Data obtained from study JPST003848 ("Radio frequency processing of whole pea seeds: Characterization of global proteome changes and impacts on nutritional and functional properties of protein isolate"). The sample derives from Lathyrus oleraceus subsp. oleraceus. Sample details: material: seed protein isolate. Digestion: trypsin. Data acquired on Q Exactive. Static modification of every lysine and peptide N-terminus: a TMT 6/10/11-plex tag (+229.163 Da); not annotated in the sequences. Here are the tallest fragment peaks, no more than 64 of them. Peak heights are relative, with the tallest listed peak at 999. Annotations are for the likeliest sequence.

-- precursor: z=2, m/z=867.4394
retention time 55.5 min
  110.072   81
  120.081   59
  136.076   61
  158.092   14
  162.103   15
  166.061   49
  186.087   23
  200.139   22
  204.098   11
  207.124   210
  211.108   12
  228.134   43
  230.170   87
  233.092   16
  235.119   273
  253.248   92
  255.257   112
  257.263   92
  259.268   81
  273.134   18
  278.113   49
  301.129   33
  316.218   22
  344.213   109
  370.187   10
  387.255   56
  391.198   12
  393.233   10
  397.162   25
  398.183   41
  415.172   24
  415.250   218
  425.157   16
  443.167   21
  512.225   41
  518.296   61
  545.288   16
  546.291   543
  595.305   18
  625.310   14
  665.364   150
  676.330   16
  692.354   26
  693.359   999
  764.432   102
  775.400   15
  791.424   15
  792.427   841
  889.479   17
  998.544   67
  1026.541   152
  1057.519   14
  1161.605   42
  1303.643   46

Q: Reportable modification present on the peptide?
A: No, nothing to report.

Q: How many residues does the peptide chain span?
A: It has 13 residues.

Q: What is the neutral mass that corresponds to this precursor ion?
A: A neutral mass of 1732.864 Da follows from (m/z − 1.00728) × 2.

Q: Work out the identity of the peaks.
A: {"y2": 204.098, "b1": 344.213, "b2": 415.250, "b3": 546.291, "b4": 693.359, "b5": 792.427, "b6": 889.479, "b7": 1026.541, "b8^2": 595.305, "b9": 1303.643, "y2-18": 186.087, "b4-17": 676.330, "b5-17": 775.400, "a1": 316.218, "a2": 387.255, "a3": 518.296, "a4": 665.364, "a5": 764.432, "a7": 998.544, "internal-NL-28": 200.139, "internal-PH-28": 207.124, "internal-NL": 228.134, "internal-PH": 235.119, "internal-HY-28": 273.134, "internal-YN": 278.113, "internal-HY": 301.129, "internal-YNL": 391.198, "internal-PHY": 398.183, "internal-HYN": 415.172, "internal-PHYN": 512.225, "internal-PHYNL": 625.310, "immonium H": 110.072, "immonium F": 120.081, "immonium Y": 136.076, "cleaved tag": 230.170}

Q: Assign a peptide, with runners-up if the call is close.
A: NAMFVPHYNLNAN (99%)

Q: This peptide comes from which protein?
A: Legumin A2 (LEGA2, P15838, Pisum sativum), residues 392 to 404 (shared; other genes: 5).

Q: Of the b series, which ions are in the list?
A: b1, b2, b3, b4, b5, b6, b7, b8 and b9.

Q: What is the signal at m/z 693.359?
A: At m/z 693.359: b4, corresponding to the first 4 residues (NAMF), charge 1+.

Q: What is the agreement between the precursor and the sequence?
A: With a calculated m/z of 867.4352, the error comes to +4.9 ppm.